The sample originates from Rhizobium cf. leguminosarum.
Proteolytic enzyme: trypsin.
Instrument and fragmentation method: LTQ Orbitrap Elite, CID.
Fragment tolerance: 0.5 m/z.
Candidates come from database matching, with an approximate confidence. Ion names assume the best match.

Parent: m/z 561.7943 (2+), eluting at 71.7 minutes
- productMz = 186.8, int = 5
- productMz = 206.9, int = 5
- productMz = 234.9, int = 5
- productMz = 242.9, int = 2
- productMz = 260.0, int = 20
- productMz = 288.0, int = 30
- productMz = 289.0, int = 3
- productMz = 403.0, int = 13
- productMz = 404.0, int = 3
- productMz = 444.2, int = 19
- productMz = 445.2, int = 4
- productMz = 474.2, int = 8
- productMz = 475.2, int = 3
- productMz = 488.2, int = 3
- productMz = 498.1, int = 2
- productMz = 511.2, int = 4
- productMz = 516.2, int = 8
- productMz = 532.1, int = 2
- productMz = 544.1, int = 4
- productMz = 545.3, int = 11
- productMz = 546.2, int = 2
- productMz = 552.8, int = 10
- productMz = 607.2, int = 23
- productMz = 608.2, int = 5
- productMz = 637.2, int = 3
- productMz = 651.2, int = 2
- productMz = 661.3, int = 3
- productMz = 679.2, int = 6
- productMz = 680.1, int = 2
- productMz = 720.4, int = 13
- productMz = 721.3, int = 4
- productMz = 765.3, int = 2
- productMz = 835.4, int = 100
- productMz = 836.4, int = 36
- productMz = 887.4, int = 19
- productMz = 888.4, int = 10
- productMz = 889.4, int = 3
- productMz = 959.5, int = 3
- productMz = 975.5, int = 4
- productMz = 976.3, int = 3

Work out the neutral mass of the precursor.
The m/z less the proton mass (1.00728), all multiplied by 2, is 1121.574 Da.

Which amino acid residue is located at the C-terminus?
Lysine, i.e. K.

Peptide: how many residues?
Number of residues: 9.

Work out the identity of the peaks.
260.0: a2, 288.0: b2, 403.0: b3, 404.0: b3 iso1, 444.2: y4, 445.2: y4 iso1, 488.2: a4, 498.1: b4-H2O, 511.2: y8++, 516.2: b4, 552.8: prec-H2O++, 607.2: y5, 608.2: y5 iso1, 651.2: a5, 661.3: b5-H2O, 679.2: b5, 680.1: b5 iso1, 720.4: y6, 721.3: y6 iso1, 835.4: y7, 836.4: y7 iso1, 889.4: b7

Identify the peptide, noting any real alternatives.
{"TWDLYPLSK": "99%"}

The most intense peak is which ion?
The peak at m/z 835.4 is assigned to y7, which represents the last 7 residues (DLYPLSK), charge 1+.